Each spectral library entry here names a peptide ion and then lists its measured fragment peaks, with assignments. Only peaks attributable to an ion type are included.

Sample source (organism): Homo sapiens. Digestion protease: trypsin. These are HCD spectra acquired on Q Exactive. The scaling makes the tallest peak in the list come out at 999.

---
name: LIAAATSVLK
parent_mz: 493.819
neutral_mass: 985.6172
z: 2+
mz: [72.082, 74.061, 84.081, 86.097, 115.087, 129.103, 130.087, 143.082, 147.113, 157.134, 173.093, 185.129, 199.181, 214.119, 227.176, 244.130, 256.166, 260.197, 270.146, 288.156, 298.214, 315.168, 359.266, 446.297, 547.347, 618.382, 689.418, 760.459]
intensity: [113, 13, 79, 999, 61, 75, 40, 78, 72, 106, 17, 186, 348, 16, 92, 13, 122, 64, 27, 11, 17, 21, 22, 20, 19, 25, 24, 59]
label: ["imm V", "imm T", "imm K-NH3", "imm L/I", "internal AA-CO", "y1-H2O", "y1-NH3", "internal AA", "y1", "internal IA-CO", "internal AT", "internal IA", "a2", "internal AAA", "b2", "internal AAT", "internal IAA", "y2", "internal TSV-H2O", "internal TSV", "b3", "internal AAAT", "y3", "y4", "y5", "y6", "y7", "y8"]
Estimated confidence: 0.99